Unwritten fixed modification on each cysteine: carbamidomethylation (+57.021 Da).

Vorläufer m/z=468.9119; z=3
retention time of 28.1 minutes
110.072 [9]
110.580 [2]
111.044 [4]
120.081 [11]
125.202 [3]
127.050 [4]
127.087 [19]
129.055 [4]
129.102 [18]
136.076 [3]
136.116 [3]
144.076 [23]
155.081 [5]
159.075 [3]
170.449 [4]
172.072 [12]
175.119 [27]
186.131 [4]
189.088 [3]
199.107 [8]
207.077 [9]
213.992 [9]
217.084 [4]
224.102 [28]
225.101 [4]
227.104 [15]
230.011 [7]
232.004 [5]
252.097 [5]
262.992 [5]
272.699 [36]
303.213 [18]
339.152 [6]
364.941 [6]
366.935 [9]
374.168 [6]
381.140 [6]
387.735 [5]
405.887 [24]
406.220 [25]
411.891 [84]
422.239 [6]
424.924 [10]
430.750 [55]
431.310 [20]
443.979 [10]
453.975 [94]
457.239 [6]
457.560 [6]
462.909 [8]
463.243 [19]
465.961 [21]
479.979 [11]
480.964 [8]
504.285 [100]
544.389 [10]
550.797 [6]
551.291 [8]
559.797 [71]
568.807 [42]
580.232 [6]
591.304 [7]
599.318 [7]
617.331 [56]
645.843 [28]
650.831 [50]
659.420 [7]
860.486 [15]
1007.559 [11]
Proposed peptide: NGPEFSNDIKKR
Estimated probability: 99%
Mods: none | Formula: C60H97N19O20 | Monoisotopic mass: 1403.7157 Da | Backbone bonds with an ion: 10 of 11 | Species: Homo sapiens
Explained peaks:
504.285,y8²⁺
411.891,y10³⁺
559.797,y9-H2O²⁺
617.331,y10²⁺
430.750,y7²⁺
568.807,y9²⁺
272.699,y4²⁺
645.843,y11²⁺
175.119,y1
144.076,a2
431.310,y3
127.087,int(GP-CO)
303.213,y2
860.486,y7
227.104,int(PE)
172.072,b2
1007.559,y8
120.081,immonium F
544.389,y4
462.909,p-H2O³⁺
199.107,int(PE-CO)
659.420,y5
374.168,int(PEF)
422.239,y7-NH3²⁺
381.140,b4-NH3
252.097,b3-NH3
155.081,int(GP)

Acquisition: Derived from Homo sapiens. Proteolytic enzyme: trypsin. Fragmentation by HCD.